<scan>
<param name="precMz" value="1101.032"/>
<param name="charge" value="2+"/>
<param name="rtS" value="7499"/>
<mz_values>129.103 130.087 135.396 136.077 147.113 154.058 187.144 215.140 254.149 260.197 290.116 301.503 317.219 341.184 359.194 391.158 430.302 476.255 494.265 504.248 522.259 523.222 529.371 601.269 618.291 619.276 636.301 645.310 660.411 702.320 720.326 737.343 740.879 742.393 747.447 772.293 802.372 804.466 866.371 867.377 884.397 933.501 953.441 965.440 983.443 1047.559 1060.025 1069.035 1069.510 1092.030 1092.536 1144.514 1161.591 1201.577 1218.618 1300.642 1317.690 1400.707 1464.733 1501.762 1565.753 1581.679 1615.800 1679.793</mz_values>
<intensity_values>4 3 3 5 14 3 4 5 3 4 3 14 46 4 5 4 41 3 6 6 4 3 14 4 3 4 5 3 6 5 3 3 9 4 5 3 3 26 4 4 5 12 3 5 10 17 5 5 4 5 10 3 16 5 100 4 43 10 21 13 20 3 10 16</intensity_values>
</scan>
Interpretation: LTGSYNTM[Oxidation]VGNNEGSMVLGLK
Certainty: 75%
Alternative assignments: LTGSYNTM[Oxidation]VGNNEGSMVLGIK [25%]
The sequence fits with Ile and with Leu.
Precursor neutral mass: 2200.049 Da
Peaks accounted for for the first candidate: y1-H2O (129.103), y1-NH3 (130.087), Imm-Y (136.077), y1 (147.113), a2 (187.144), b2 (215.140), b3-H2O (254.149), y2 (260.197), y3 (317.219), b4-H2O (341.184), b4 (359.194), y4 (430.302), a5 (494.265), b5-H2O (504.248), b5 (522.259), y5 (529.371), b6-H2O (618.291), b6-NH3 (619.276), b6 (636.301), y6 (660.411), b7-NH3 (720.326), b7 (737.343), y7 (747.447), y8 (804.466), b8-H2O (866.371), b8 (884.397), y9 (933.501), y18++ (965.440), b9 (983.443), y10 (1047.559), precursor-CH4SO++ (1069.035), precursor-H2O++ (1092.030), precursor-NH3++ (1092.536), y11 (1161.591), y12-NH3 (1201.577), y12 (1218.618), y13-NH3 (1300.642), y13 (1317.690), y14 (1464.733), y15-CH4SO (1501.762), y15 (1565.753), y16 (1679.793)

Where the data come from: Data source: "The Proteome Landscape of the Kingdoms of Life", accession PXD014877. Conditions of this sample: organism: Gallus gallus; fraction: high-pH fraction 7. The protein sample was treated with trypsin for digestion. Measured on Q Exactive (HCD).